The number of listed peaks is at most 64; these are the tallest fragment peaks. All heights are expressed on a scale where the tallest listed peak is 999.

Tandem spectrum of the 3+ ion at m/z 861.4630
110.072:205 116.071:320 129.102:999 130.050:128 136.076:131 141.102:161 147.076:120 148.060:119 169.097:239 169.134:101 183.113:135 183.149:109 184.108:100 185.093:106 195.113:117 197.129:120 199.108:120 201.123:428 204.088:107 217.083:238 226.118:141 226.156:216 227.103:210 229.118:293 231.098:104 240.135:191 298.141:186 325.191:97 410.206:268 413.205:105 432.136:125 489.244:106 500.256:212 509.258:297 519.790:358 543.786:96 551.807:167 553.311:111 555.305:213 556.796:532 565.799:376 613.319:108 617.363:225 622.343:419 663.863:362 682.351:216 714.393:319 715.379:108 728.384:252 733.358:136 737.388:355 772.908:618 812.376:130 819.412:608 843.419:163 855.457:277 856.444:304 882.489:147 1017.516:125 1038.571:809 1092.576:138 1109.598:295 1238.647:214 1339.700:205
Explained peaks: 110.072 [immonium H], 130.050 [y1-18], 141.102 [int(AP-28)], 148.060 [y1], 169.097 [int(AP)], 199.108 [int(PT)], 226.156 [int(PK)], 227.103 [int(PE)], 231.098 [int(TE)], 298.141 [int(APE)], 410.206 [b7^2], 489.244 [y4], 500.256 [b9-18^2], 509.258 [b9^2], 519.790 [y9^2], 553.311 [b5], 555.305 [y10^2], 556.796 [b10-18^2], 565.799 [b10^2], 622.343 [b11^2], 663.863 [b12-18^2], 682.351 [b6], 714.393 [y6], 728.384 [b13-18^2], 737.388 [b13^2], 772.908 [b14^2], 819.412 [b7], 855.457 [parent-18^3], 882.489 [y16^2], 1017.516 [b9], 1038.571 [y9], 1092.576 [y10-17], 1109.598 [y10], 1238.647 [y11], 1339.700 [y12]
ID: RVAPEEHPTLLTEAPLNPKANRE 0.99
Calculated mass: 2581.3612 Da; Intensity explained: 63%; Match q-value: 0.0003; From protein: Skeletal muscle alpha-actin (Q6TKP3); Position in protein: 97-119; Measured neutral mass: 2581.367 Da; Order taken from the database: R1-E5, P8-T9, P15-N17, P18-K19, A20-R22

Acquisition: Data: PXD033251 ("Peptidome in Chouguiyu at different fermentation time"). Source organism: Siniperca chuatsi. Digestion protocol: none (no protease). Instrument: Q Exactive HF, HCD.